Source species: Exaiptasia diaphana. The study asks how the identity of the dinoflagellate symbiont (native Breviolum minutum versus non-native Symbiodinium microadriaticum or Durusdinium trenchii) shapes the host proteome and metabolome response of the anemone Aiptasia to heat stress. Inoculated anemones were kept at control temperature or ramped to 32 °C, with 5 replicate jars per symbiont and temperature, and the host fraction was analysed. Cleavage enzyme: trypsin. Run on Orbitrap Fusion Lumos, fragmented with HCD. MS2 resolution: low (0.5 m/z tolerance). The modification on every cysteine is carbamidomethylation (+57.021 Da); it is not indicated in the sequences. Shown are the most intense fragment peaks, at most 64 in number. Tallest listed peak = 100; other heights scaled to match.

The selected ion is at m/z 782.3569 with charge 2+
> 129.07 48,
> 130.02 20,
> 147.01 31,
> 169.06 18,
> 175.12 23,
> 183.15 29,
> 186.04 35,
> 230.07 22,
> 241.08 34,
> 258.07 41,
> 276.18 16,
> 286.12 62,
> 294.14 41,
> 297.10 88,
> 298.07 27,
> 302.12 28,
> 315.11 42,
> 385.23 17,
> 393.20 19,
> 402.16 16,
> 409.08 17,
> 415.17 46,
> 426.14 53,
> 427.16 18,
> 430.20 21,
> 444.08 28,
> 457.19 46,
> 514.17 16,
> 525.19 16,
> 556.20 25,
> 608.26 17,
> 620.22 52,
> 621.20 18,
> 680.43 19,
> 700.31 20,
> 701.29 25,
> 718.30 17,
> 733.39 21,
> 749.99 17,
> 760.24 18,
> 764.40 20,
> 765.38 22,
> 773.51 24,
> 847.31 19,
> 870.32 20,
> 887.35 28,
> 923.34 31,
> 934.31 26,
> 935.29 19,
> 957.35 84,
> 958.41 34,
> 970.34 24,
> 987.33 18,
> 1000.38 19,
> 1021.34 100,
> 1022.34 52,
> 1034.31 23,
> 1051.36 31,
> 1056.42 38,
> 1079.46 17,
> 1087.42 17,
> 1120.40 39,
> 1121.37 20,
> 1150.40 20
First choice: EGQEVSSNIYYM(+15.99)K
ID confidence: 99%
PTMs: oxidation on M12 | Elemental formula: C67H102N16O25S | Theoretical neutral mass: 1562.6923 Da | Mass error: +4.5 ppm | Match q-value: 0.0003 | Source protein: Ubiquitin carboxyl-terminal hydrolase (A0A913XYB0) | Position in protein: 75-87 | Protein's organism: Exaiptasia diaphana | Neutral mass: 1562.699 Da | Order taken from the database: E1-Q3
Peak identities: 147.01 -> y1; 294.14 -> y2; 457.19 -> y3; 620.22 -> y4; 733.39 -> y5; 847.31 -> y6; 934.31 -> y7; 1021.34 -> y8; 1120.40 -> y9; 315.11 -> b3; 444.08 -> b4; 129.07 -> y1-H2O; 169.06 -> b2-H2O; 297.10 -> b3-H2O; 426.14 -> b4-H2O; 525.19 -> b5-H2O; 700.31 -> b7-NH3; 1079.46 -> a10; 773.51 -> p-H2O(2+); 621.20 -> y4 iso1; 935.29 -> y7 iso1; 1022.34 -> y8 iso1; 1121.37 -> y9 iso1